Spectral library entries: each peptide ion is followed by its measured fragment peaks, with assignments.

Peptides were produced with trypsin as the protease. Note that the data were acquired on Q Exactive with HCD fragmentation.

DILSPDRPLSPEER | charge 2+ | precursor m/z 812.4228
120.081 75
129.102 176
136.076 86
175.119 531 y(1)+
186.124 172
201.124 162 a(2)+
229.118 183 b(2)+
304.162 877 y(2)+
342.204 124 b(3)+
373.210 99
429.237 91 b(4)+
448.276 71
492.267 999 y(8)++
501.228 89
530.255 81 y(4)+
557.294 92
589.793 131 y(10)-NH3++
598.304 69 y(10)++
633.309 87 y(11)-NH3++
691.363 82
754.907 998 y(13)++
791.410 79
795.403 83
797.417 198 b(7)+
803.416 201 precursor-H2O++
803.909 359 precursor-NH3++
827.424 170 y(7)+
838.434 65
925.458 230
1038.552 81
1094.579 64 b(10)+
1125.580 122
1178.572 193 y(10)-NH3+
1240.603 87
1265.616 115 y(11)-NH3+
1320.677 452 b(12)+
1355.658 73
1369.653 79
1440.683 157
1449.725 176 b(13)+
Estimated probability: 0.99

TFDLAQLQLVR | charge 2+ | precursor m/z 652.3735
101.071 71 immonium Q
120.081 167 immonium F
129.103 42
136.076 44
157.134 34 int LA-CO
173.129 216
175.119 245 y(1)+
177.102 37
185.129 42 int LA
197.129 42
201.124 281
215.139 54
221.129 999 a(2)+
229.118 70 int DL
249.124 273 b(2)+
263.103 58 int FD
274.188 83 y(2)+
288.203 33
300.156 64 int DLA
346.140 49 b(3)-H2O+
364.150 602 b(3)+
387.272 120 y(3)+
449.240 54 a(4)+
477.236 54 b(4)+
515.331 178 y(4)+
530.262 49 b(5)-H2O+
548.272 36 b(5)+
628.414 249 y(5)+
634.370 54
735.415 200
739.456 34
756.473 396 y(6)+
787.424 46
827.510 563 y(7)+
858.463 43
891.505 101
940.595 199 y(8)+
1006.532 213
1055.621 584 y(9)+
1105.599 84
Estimated probability: 0.99